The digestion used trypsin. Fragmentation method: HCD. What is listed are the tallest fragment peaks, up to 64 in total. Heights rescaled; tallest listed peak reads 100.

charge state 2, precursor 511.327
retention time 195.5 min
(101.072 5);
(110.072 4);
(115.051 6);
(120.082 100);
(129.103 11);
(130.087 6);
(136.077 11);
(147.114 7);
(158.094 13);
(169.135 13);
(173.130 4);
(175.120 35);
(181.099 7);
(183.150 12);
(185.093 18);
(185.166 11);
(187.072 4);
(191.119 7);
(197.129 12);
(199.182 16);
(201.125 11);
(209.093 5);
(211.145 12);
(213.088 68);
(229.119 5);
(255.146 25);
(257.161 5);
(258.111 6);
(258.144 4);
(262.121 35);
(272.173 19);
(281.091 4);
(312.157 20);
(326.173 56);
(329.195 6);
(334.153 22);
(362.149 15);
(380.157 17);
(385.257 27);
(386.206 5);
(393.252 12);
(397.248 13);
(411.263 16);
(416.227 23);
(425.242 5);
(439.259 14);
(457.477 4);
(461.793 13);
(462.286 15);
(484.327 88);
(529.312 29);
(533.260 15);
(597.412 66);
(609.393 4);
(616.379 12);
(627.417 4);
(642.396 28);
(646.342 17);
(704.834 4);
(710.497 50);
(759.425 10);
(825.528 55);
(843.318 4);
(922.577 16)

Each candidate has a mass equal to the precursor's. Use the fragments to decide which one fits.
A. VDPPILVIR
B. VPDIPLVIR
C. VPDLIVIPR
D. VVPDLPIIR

Answer: C, VPDLIVIPR. Matches among the b and y ions: 5 for A, 9 for B, 12 for C and 3 for D.

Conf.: almost certain, 99%
Ions assigned: 158.094 -> y1-NH3, 169.135 -> a2, 175.120 -> y1, 197.129 -> b2, 255.146 -> y2-NH3, 272.173 -> y2, 312.157 -> b3, 326.173 -> int(PDL), 385.257 -> y3, 397.248 -> a4, 425.242 -> b4, 439.259 -> int(PDLI), 461.793 -> y8++, 484.327 -> y4, 597.412 -> y5, 710.497 -> y6, 825.528 -> y7, 922.577 -> y8